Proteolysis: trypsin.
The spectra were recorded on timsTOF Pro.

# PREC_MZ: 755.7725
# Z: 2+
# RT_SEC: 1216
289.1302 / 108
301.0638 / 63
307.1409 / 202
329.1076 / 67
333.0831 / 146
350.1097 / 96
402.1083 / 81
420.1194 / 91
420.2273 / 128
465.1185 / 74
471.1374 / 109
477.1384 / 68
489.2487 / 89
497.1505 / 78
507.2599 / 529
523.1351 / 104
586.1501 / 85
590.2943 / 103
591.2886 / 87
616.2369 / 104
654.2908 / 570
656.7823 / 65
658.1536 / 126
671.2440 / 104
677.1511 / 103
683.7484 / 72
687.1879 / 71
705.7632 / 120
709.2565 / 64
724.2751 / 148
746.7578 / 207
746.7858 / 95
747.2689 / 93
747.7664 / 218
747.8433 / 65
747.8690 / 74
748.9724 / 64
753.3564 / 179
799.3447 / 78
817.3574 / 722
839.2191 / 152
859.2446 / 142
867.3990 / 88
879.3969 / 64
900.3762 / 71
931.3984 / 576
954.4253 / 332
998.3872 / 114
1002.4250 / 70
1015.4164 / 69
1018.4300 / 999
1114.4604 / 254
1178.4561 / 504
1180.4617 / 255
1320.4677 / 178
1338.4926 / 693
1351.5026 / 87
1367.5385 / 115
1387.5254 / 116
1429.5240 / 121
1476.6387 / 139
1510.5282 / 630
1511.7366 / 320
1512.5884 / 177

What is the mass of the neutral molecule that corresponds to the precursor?
Subtract 1.00728 from the m/z and multiply the result by 2: 1509.530 Da.

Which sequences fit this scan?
{"GDC(+57.02)C(+57.02)SNYM(+15.99)SLC(+57.02)K": "99%"}

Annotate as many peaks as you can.
289.1302 = y2-H2O, 307.1409 = y2, 333.0831 = b3, 420.2273 = y3, 489.2487 = y4-H2O, 507.2599 = y4, 590.2943 = y5-CH4SO, 654.2908 = y5, 746.7578 = p-H2O 2+, 747.2689 = p-NH3 2+, 753.3564 = y6-CH4SO, 799.3447 = y6-H2O, 817.3574 = y6, 867.3990 = y7-CH4SO, 931.3984 = y7, 954.4253 = y8-CH4SO, 1018.4300 = y8, 1114.4604 = y9-CH4SO, 1178.4561 = y9, 1320.4677 = y10-H2O, 1338.4926 = y10, 1510.5282 = p

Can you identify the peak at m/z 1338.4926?
Assignment for m/z 1338.4926: y10, i.e. the last 10 residues (CCSNYMSLCK), charge 1+.

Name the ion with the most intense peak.
The peak at m/z 1018.4300 comes from y8, that is, the last 8 residues (SNYMSLCK), charge 1+.

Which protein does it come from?
Ectonucleotide pyrophosphatase/phosphodiesterase 2 (LOC116055694, A0A8C9XMB3, Sander lucioperca), residues 122 to 133.